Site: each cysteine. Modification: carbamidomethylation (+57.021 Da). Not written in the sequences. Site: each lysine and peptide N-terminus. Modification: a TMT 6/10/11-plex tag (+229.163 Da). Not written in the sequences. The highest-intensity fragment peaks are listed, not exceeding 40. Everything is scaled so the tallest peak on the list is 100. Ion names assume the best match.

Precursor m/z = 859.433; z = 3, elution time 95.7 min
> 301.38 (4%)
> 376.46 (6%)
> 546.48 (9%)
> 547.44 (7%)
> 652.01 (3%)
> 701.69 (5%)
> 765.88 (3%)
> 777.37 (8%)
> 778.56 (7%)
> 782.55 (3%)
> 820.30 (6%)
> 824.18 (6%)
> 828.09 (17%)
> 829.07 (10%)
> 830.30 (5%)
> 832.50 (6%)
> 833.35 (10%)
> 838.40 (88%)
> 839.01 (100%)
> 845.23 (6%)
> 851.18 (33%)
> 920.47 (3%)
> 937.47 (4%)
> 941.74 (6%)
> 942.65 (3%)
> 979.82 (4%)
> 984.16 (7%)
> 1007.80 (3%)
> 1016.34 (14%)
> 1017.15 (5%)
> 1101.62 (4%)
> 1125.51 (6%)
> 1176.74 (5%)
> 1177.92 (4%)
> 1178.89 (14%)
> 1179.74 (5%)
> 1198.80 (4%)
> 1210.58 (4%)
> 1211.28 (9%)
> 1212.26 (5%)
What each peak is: 376.46 = y1 +K, 546.48 = y3 +AV, 1101.62 = y8, 1198.80 = y9 +P, 1016.34 = b17²⁺, 832.50 = y6-NH3, 301.38 = a1
Candidates, best first:
#1 VM(+15.99)AENEFGVGVPTETSDAVK + a sodium ion in place of a proton (+21.982 Da) (site open): 0.40
Observed mass: 2575.277 Da

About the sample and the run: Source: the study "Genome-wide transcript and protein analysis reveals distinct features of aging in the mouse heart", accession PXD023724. Sampled organism(s): Mus musculus. Sample conditions: strain: Diversity Outbred; material: heart; mixed in run: 10 mice of ages 6, 12 and 18 months, both sexes. Cleavage enzyme: trypsin. MS instrument: Orbitrap Fusion | fragmentation: CID. The fragment scans are low resolution (about ±0.5 m/z).